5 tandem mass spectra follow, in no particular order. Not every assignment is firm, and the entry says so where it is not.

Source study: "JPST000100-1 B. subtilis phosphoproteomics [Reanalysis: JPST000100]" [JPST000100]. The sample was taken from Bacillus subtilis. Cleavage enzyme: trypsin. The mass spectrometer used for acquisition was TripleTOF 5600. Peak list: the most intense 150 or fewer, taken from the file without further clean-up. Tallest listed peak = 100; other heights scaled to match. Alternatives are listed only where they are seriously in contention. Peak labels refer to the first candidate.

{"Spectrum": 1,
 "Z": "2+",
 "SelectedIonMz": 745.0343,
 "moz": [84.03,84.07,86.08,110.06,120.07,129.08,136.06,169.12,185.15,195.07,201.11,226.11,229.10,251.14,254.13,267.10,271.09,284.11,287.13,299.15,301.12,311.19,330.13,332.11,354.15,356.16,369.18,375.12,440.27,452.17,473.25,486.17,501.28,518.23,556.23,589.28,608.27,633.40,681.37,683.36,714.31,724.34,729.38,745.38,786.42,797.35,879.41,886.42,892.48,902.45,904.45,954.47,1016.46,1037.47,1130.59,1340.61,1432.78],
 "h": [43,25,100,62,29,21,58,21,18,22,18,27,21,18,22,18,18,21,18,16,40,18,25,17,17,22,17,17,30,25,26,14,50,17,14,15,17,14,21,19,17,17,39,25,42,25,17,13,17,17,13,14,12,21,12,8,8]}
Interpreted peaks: -
Peptide call: not identified

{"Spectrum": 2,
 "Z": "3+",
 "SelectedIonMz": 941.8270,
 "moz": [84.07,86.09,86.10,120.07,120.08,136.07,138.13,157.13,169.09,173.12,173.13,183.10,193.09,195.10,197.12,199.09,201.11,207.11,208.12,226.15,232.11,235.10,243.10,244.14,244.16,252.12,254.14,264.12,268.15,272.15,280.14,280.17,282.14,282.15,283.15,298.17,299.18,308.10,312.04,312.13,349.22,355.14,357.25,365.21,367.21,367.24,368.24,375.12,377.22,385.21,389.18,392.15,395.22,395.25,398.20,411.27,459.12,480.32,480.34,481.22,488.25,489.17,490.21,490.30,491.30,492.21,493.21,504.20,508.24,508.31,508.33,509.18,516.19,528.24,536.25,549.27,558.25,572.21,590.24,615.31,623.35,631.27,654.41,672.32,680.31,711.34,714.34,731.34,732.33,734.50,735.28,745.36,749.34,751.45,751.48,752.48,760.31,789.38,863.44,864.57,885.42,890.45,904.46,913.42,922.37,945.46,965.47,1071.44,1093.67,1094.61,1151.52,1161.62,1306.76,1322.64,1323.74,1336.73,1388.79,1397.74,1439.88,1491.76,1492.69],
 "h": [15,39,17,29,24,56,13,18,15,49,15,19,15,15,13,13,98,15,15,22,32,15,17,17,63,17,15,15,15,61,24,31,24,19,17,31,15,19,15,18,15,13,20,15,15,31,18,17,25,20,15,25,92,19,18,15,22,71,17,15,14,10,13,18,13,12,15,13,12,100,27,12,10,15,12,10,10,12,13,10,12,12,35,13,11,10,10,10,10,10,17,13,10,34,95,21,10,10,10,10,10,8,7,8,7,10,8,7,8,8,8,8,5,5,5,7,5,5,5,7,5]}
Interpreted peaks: 120.08 [imm(F)] | 244.16 [y2] | 357.25 [y3] | 367.24 [b4-18] | 654.41 [y6] | 751.48 [y7] | 752.48 [y7+i] | 864.57 [y8]
Peptide call: TVAIQSFEDLGYFC[Carbamidomethyl]VDNLPPSLLPK
Confidence: about even

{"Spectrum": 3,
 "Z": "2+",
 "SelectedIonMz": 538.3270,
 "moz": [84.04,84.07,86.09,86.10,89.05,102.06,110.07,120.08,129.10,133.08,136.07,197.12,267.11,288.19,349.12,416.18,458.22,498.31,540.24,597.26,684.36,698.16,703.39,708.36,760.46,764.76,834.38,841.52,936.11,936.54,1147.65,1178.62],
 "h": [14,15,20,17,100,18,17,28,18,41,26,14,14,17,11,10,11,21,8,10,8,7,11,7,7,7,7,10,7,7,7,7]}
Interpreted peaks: 86.10 [imm(L/I)] | 120.08 [imm(F)] | 498.31 [b5]
Peptide call: KAGIQFQKR
Confidence: less likely

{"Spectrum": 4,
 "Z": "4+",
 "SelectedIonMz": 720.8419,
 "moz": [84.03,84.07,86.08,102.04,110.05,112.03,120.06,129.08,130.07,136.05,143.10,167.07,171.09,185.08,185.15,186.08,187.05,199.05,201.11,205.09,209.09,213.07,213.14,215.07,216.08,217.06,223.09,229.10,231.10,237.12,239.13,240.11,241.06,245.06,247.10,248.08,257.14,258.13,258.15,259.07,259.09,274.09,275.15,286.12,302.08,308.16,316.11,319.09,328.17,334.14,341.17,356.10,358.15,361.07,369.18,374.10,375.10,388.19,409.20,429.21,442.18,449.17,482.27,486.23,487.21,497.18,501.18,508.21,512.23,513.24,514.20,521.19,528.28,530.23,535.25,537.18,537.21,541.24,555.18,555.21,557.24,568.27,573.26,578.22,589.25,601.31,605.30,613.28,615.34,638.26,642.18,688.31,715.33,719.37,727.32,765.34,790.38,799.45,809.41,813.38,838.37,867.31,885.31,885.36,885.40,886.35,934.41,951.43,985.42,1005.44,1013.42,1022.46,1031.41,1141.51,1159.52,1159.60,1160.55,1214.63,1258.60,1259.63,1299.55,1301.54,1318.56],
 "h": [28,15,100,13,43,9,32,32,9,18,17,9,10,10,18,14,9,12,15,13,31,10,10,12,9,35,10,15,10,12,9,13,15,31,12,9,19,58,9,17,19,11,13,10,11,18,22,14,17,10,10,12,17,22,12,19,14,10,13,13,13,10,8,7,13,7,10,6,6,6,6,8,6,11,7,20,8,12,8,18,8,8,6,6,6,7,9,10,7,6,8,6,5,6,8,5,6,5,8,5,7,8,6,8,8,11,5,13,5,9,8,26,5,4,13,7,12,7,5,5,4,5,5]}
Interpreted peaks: -
Peptide call: unidentified

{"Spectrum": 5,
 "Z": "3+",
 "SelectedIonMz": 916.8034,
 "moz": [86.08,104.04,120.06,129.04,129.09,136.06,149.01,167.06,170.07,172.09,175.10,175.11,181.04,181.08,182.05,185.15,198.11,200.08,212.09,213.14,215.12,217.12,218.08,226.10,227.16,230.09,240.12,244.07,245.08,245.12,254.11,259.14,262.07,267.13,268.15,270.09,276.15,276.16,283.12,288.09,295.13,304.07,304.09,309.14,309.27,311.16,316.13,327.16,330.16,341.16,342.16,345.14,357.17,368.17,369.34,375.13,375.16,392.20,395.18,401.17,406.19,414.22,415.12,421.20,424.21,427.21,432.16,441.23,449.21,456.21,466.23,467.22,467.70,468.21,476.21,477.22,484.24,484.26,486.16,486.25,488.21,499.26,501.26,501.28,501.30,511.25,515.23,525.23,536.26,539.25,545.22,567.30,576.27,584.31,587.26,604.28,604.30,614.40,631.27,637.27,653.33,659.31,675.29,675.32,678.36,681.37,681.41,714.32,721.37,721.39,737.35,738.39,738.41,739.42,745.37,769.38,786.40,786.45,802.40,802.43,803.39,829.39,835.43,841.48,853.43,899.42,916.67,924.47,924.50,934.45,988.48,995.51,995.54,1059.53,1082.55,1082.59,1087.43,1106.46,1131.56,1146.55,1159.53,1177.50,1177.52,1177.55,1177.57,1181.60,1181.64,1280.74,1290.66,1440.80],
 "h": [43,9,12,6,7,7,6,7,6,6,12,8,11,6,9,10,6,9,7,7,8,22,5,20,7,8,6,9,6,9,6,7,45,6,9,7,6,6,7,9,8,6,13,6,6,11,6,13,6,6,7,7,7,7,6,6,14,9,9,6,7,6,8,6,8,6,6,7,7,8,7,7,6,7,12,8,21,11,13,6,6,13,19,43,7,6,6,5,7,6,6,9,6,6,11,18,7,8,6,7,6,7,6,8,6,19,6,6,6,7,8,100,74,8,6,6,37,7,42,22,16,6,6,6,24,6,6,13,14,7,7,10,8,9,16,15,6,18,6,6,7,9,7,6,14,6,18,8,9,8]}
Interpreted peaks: -
Peptide call: none found